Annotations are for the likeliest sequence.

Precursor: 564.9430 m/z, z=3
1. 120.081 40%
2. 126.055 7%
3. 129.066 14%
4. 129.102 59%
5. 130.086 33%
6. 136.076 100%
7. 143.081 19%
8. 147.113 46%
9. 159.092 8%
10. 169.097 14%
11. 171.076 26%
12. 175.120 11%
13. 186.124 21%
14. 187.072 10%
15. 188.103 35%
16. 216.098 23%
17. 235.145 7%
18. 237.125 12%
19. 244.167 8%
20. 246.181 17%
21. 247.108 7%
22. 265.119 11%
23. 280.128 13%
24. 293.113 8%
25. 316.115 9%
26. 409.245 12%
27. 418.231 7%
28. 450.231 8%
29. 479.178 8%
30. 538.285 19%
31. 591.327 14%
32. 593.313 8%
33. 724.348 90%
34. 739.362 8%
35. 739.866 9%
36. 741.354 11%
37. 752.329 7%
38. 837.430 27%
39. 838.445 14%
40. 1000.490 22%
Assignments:
m/z 136.076: imm(Y)
m/z 724.348: y6
m/z 129.102: y1-H2O
m/z 147.113: y1
m/z 188.103: a2
m/z 130.086: y1-NH3
m/z 837.430: y7
m/z 216.098: b2
m/z 1000.490: y8
m/z 538.285: y4
m/z 246.181: y2
m/z 237.125: internal TY-CO
m/z 409.245: y3
m/z 265.119: internal TY
m/z 187.072: internal GE
m/z 316.115: internal GEE
m/z 739.866: y11++ isotope
m/z 293.113: internal YE
m/z 593.313: y9++
m/z 479.178: internal GEEY
m/z 739.362: y11++
m/z 247.108: internal TY-H2O
Assignment: NTYEK(cam)YLGEEYVK
Assignment confidence: fair, 80%
Runners-up: NTYE(cam)KYLGEEYVK (speculative, 10%)
The doubt is over which residue is modified.

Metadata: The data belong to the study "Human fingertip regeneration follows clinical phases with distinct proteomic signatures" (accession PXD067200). Sample origin: Homo sapiens. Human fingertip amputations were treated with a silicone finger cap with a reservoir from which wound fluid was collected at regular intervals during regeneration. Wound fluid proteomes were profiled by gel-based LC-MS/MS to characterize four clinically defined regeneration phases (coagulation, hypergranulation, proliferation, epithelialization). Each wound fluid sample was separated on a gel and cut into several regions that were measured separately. The protease used was trypsin. Analysis was carried out on Q Exactive HF.